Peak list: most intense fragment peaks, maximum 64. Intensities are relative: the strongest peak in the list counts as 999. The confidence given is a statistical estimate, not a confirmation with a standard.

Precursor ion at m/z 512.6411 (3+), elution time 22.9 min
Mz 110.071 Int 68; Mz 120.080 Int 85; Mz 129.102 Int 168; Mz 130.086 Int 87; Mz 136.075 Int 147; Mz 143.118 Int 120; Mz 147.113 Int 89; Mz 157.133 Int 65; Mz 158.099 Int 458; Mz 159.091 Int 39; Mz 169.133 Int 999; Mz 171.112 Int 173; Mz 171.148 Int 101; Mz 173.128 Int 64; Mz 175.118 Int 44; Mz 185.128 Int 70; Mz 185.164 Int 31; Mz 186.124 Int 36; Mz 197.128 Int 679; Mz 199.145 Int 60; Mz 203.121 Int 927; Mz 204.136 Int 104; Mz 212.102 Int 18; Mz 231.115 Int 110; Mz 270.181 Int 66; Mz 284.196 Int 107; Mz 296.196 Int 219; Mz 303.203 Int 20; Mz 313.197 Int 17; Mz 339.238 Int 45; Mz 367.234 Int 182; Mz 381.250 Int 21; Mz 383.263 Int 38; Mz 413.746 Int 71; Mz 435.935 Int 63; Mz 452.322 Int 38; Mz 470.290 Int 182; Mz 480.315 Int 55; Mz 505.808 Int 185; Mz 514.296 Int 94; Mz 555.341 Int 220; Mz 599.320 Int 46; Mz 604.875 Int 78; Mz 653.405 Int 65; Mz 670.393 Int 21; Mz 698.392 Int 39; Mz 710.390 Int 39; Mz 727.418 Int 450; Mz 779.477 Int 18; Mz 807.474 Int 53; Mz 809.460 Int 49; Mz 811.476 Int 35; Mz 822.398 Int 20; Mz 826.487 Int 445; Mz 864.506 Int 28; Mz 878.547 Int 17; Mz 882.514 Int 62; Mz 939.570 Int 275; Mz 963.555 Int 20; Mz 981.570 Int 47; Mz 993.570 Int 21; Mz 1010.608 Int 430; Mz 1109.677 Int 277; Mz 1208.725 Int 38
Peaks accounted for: 129.102 y1-H2O; 130.086 y1-NH3; 143.118 internal VA-CO; 147.113 y1; 157.133 internal AL-CO; 169.133 internal VP-CO; 171.112 internal VA; 171.148 internal VV-CO; 185.128 internal AL; 186.124 y2-H2O; 197.128 internal VP; 199.145 internal VV; 203.121 a2; 204.136 y2; 212.102 internal PN; 231.115 b2; 270.181 internal VVA; 284.196 internal VAL; 296.196 internal VPV; 303.203 y3; 313.197 internal VGR; 367.234 internal PVVA; 383.263 internal VVAL; 413.746 y8++; 435.935 y13+++; 470.290 y9++; 480.315 internal PVVAL; 505.808 y10++; 514.296 y5; 555.341 y11++; 604.875 y12++; 653.405 y13++; 670.393 y6; 710.390 y7-NH3; 727.418 y7; 809.460 y8-NH3; 826.487 y8; 939.570 y9; 1010.608 y10; 1109.677 y11
Matches:
1. MVPVVALVGRPNVGK	99%
Mods: none
Precursor mass error: -0.2 ppm
Cleavages seen: 12 of 14
Order taken from the database: M1-V2, P11-N12

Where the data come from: Protein digestion was performed with trypsin. Acquired with HCD fragmentation.